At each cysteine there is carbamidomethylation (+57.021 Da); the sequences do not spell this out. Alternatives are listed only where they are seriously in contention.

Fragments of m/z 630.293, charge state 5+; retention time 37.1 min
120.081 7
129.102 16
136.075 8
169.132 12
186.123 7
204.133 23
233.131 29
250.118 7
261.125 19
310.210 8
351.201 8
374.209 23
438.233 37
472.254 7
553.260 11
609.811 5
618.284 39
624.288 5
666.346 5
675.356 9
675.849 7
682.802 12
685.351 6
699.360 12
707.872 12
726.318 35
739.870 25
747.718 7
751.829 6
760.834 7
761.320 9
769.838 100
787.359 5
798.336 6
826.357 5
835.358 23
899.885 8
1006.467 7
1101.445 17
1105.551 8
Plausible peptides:
- M(+15.99)LLVTKAHHSSQEMSSEYREYADSFGK	0.99
Mods: oxidation on M1
Theoretical neutral mass: 3146.4437 Da
Protein match: Ethanolamine-phosphate cytidylyltransferase (PCYT2, Q99447)
Position in protein: 153-179
Organism: Homo sapiens
Residues whose order the peaks leave open: M1-L2, V4-Q12, Y18-E20, Y21-A22, G26-K27
Fragment assignments:
204.133: y2
351.201: y3
438.233: y4
553.260: y5
787.359: y7
618.284: y10(2+)
682.802: y11(2+)
726.318: y12(2+)
769.838: y13(2+)
835.358: y14(2+)
899.885: y15(2+)
261.125: b2
374.209: b3
675.356: b12(2+)
739.870: b13(2+)
129.102: y1-H2O
186.123: y2-H2O
760.834: y13-H2O(2+)
761.320: y13-NH3(2+)
826.357: y14-H2O(2+)
310.210: b3-CH4SO
666.346: b12-H2O(2+)
233.131: a2
120.081: F immonium
136.075: Y immonium

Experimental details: The sample is from Homo sapiens. Digested with trypsin. Precursors were fragmented using HCD.